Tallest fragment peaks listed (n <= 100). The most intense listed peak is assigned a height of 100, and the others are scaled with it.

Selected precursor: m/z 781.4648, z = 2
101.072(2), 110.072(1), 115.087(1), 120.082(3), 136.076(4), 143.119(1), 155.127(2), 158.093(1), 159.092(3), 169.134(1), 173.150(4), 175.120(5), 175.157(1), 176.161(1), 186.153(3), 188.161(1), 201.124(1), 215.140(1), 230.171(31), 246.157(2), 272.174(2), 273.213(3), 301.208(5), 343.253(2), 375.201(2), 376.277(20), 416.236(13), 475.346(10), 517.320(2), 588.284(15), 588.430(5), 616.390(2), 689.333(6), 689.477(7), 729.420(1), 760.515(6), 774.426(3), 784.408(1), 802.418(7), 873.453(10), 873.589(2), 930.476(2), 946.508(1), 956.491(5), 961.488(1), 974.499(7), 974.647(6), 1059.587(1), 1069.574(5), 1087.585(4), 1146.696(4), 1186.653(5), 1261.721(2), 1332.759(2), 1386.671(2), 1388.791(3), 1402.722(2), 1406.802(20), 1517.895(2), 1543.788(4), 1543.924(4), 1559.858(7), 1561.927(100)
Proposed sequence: [TMT6plex]-ADGDTLATIVK[TMT6plex]
Certainty: firm, 99%
Modifications: a TMT 6/10/11-plex tag on the N-terminus and a TMT 6/10/11-plex tag on K11
Formula: C63[13C]8H122N14[15N]2O22
Monoisotopic mass: 1560.9129 Da
Mass error: +1.4 ppm
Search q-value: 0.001
Measured neutral mass: 1560.915 Da
Order not shown by the fragments: G3-D4
Marked peaks: 230.171 [tag ion], 273.213 [a1], 301.208 [b1], 376.277 [y1], 416.236 [b2], 475.346 [y2], 588.284 [b4], 588.430 [y3], 689.333 [b5], 689.477 [y4], 760.515 [y5], 774.426 [a6], 784.408 [b6-H2O], 802.418 [b6], 873.453 [b7], 946.508 [a8], 956.491 [b8-H2O], 974.499 [b8], 974.647 [y7], 1059.587 [a9], 1069.574 [b9-H2O], 1087.585 [b9], 1146.696 [y9], 1186.653 [b10], 1261.721 [y10], 1561.927 [p]

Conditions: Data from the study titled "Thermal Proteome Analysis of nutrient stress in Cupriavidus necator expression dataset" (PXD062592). This one is from Cupriavidus necator H16. Sample conditions: strain: H16; material: cells. The sample was digested using trypsin. What were the spectra measured on? Q Exactive. Processing: isotope clusters collapsed and converted to charge 1; other peaks left as measured.